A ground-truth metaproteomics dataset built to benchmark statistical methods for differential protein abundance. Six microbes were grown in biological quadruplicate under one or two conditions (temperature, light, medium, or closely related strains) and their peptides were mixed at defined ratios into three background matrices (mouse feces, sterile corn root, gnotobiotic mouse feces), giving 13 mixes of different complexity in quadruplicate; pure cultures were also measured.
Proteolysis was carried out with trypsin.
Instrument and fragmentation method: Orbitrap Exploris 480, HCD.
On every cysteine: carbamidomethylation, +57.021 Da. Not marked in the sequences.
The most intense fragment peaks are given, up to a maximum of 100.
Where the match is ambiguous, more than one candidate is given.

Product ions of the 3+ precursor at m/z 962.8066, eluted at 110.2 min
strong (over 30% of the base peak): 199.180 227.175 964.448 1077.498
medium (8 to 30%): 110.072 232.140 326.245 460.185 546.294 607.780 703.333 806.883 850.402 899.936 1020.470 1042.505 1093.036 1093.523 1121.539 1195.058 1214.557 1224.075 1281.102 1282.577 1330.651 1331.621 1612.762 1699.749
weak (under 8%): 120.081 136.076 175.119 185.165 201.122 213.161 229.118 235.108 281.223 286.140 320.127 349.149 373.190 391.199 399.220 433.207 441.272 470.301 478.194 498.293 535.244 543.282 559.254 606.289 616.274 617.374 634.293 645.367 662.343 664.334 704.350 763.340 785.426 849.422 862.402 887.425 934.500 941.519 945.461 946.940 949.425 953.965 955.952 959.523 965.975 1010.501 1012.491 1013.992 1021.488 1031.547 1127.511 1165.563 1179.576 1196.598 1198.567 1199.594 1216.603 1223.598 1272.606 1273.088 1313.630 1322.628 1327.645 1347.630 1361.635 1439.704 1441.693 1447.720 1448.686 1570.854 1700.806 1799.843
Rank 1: LLVN(deam)GFGTGVEVSPAMVHGGPYPATSDGR
Confidence in the match: confident, 98%
Competing matches: -
Chemical formula: C127H196N34O41S
Intensity explained: 69%
Cleavages seen: 21 of 28
Observed mass: 2885.398 Da
Ion assignments: 175.12 (y(1)), 232.14 (y(2)), 535.24 (y(5)), 606.29 (y(6)), 703.33 (y(7)), 1020.47 (y(10)), 1077.50 (y(11)), 1214.56 (y(12)), 607.78 (y(12)^2+), 1313.63 (y(13)), 1612.76 (y(16)), 806.88 (y(16)^2+), 850.40 (y(17)^2+), 899.94 (y(18)^2+), 964.45 (y(19)^2+), 1013.99 (y(20)^2+), 1042.51 (y(21)^2+), 1093.04 (y(22)^2+), 1121.54 (y(23)^2+), 1195.06 (y(24)^2+), 1223.60 (y(25)^2+), 1281.10 (y(26)^2+), 887.43 (y(27)^3+), 227.18 (b(2)), 326.25 (b(3)), 441.27 (b(4)), 498.29 (b(5)), 645.37 (b(6)), 959.52 (b(10)), 945.46 (y(9)-H2O), 955.95 (y(19)-NH3^2+), 785.43 (b(8)-H2O), 941.52 (b(10)-H2O), 953.97 (b(20)-NH3^2+), 1347.63 (b(28)-H2O^2+), 199.18 (a(2)), 470.30 (a(5)), 185.17 (int LV-CO), 201.12 (int VE-CO), 213.16 (int LV), 229.12 (int VE), 286.14 (int GVE), 320.13 (int N(deam)GF), 433.21 (int YPAT), 110.07 (H immonium), 120.08 (F immonium), 136.08 (Y immonium)